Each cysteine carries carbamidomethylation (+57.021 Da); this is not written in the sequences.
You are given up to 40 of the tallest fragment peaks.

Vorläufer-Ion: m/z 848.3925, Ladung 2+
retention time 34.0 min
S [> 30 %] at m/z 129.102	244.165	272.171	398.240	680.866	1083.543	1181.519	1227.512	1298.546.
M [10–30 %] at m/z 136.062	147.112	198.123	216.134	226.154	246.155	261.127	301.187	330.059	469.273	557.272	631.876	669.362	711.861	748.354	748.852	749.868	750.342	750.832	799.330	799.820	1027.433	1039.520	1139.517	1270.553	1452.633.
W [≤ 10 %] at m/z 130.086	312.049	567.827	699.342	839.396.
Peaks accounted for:
  129.102 y(1)-H2O
  130.086 y(1)-NH3
  147.112 y(1)
  226.154 y(2)-H2O
  244.165 y(2)
  301.187 y(3)
  398.240 y(4)
  469.273 y(5)
  557.272 b(5)
  669.362 y(7)
  748.354 y(14)++
  748.852 y(14)++ isotope
  839.396 parent-H2O++
  1027.433 b(9)
  1139.517 y(11)
  1227.512 b(11)
  1270.553 a(12)
  1298.546 b(12)
  1452.633 b(14)
Match: AEAERPEEDAEAPGPK (99%)
Modified residues: none
Formula: C70H110N20O29
Explained intensity: 54%
Residues the ladder does not order: A1-E2, A3-R5, P6-D9, A10-E11

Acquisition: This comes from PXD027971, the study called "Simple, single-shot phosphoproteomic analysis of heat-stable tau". The study covers Macaca mulatta and Rattus norvegicus. The sample: material: dorsolateral prefrontal cortex; time: 7 years of age; age group: young; extract: heat-stable fraction, TiO2 phosphopeptide enrichment. Protease: trypsin. The instrument was Q Exactive.